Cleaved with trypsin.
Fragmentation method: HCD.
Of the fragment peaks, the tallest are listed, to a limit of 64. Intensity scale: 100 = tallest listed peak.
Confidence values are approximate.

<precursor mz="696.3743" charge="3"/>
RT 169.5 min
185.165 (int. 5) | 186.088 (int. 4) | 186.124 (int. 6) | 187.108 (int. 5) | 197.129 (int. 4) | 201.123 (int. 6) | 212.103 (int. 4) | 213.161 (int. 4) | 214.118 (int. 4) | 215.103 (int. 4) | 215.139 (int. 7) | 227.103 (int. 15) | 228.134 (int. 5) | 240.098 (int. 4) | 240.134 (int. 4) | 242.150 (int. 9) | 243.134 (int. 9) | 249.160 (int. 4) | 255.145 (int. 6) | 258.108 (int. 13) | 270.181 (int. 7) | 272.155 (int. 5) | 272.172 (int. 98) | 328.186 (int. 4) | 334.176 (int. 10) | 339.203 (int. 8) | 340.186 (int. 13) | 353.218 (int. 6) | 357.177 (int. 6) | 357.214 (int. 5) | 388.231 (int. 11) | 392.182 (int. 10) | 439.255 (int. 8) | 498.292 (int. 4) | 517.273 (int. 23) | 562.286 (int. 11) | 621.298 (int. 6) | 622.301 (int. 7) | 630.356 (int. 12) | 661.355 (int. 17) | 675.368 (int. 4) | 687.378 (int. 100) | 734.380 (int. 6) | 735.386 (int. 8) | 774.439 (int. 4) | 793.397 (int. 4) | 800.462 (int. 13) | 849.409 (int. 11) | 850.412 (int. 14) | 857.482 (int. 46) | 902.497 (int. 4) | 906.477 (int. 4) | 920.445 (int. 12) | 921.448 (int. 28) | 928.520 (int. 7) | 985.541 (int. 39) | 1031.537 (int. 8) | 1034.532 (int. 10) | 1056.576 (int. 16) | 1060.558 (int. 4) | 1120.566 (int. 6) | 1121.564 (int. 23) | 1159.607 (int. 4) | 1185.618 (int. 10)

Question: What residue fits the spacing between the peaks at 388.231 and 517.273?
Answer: The difference is 129.042, which corresponds to glutamate (E), residue mass 129.043.

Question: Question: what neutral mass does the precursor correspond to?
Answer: Subtract 1.00728 from the m/z and multiply the result by 3: 2086.101 Da.

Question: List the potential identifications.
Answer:
* VAYIDVLQEAGAGLGIENVR [99%]

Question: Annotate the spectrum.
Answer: 687.378 -> y(6) | 857.482 -> y(8) | 985.541 -> y(10) | 517.273 -> y(4) | 661.355 -> b(6) | 1056.576 -> y(11) | 258.108 -> int. QE | 800.462 -> y(7) | 630.356 -> y(5) | 562.286 -> b(5) | 388.231 -> y(3) | 1185.618 -> y(12) | 334.176 -> b(3) | 392.182 -> int. YID | 243.134 -> int. IE | 242.150 -> int. LQ | 1031.537 -> b(9) | 215.139 -> int. IE-CO | 928.520 -> y(9) | 186.124 -> int. NV-CO | 357.177 -> int. IEN | 185.165 -> int. VL-CO | 187.108 -> int. DV-CO | 228.134 -> int. GLG | 1159.607 -> b(11) | 902.497 -> b(8) | 214.118 -> int. NV | 186.088 -> int. GAG | 774.439 -> b(7) | 240.098 -> int. QE-H2O | 215.103 -> int. DV | 328.186 -> int. IDV | 213.161 -> int. VL
Probably mixed in: GLVSLADIFSDPR, charge 2, m/z 695.37; its peaks: 270.181 -> b(3) | 272.172 -> y(2) | 357.214 -> b(4) | 621.298 -> y(5) | 734.380 -> y(6) | 849.409 -> y(7) | 920.445 -> y(8) | 1120.566 -> y(10)